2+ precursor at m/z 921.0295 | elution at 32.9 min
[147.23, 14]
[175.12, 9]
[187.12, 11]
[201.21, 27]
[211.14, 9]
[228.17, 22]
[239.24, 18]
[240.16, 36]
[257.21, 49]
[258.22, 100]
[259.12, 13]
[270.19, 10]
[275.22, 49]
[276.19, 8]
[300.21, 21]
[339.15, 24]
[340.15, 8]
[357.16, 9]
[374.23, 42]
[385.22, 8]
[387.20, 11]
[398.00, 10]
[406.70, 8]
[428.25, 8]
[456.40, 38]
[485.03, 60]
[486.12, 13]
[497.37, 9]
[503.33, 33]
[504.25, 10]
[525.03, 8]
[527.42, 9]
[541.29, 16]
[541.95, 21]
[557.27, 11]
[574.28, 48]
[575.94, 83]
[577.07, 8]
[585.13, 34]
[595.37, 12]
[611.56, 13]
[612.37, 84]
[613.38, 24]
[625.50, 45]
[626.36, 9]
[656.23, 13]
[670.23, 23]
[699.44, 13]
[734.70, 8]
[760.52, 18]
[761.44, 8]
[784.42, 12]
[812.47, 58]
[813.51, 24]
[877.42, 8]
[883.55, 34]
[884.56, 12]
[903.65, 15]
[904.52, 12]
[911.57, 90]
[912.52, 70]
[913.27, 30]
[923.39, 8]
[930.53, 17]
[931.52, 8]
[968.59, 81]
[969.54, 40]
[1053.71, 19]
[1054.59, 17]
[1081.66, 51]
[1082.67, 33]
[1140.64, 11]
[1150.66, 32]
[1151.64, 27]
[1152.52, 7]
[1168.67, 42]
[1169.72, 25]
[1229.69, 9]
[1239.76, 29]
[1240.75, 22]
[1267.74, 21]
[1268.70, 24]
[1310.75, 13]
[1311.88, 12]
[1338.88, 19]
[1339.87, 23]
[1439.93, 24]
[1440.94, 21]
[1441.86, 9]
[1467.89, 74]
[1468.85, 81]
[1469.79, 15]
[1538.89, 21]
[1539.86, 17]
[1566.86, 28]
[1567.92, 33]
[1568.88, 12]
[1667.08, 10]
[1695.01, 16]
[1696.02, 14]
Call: RLQVDSLVGLSVAEVQK (prob. 99%)
Calculated mass: 1840.0418 Da
Error: +1.4 ppm
Explained intensity: 61%
Bond coverage: 14 of 16
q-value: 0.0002
Protein: Mesothelin (Msln, Q61468)
Protein positions: 527-543
Species: Mus musculus
Identified fragments:
- y1, 147.23
- y2-H2O, 257.21
- y2-NH3, 258.22
- b2, 270.19
- y2, 275.22
- y3, 374.23
- b8 2+, 456.40
- b9 2+, 485.03
- b4, 497.37
- y4, 503.33
- y4 isotope, 504.25
- y5, 574.28
- b11 2+, 585.13
- b5-NH3, 595.37
- b5, 612.37
- b5 isotope, 613.38
- b6, 699.44
- b14 2+, 734.70
- y7, 760.52
- y7 isotope, 761.44
- b7, 812.47
- b7 isotope, 813.51
- b8, 911.57
- y9, 930.53
- y9 isotope, 931.52
- b9, 968.59
- b9 isotope, 969.54
- a10, 1053.71
- b10, 1081.66
- b10 isotope, 1082.67
- b11-H2O, 1150.66
- b11, 1168.67
- b11 isotope, 1169.72
- y12, 1229.69
- a12, 1239.76
- b12, 1267.74
- b13, 1338.88
- b14, 1467.89
- b14 isotope, 1468.85
- a15, 1538.89
- b15, 1566.86
- b15 isotope, 1567.92
- b16, 1695.01
- b16 isotope, 1696.02

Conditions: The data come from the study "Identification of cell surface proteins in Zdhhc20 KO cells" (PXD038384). Sample from Mus musculus. Recorded for this sample: material: pancreatic cancer cells; genotype: wild type (parental); extract: cell surface biotinylation enrichment. Cleavage enzyme: trypsin. Fragment spectra were generated by HCD and measured on Orbitrap Fusion Lumos. Fragment masses are of low resolution, good to about 0.5 m/z.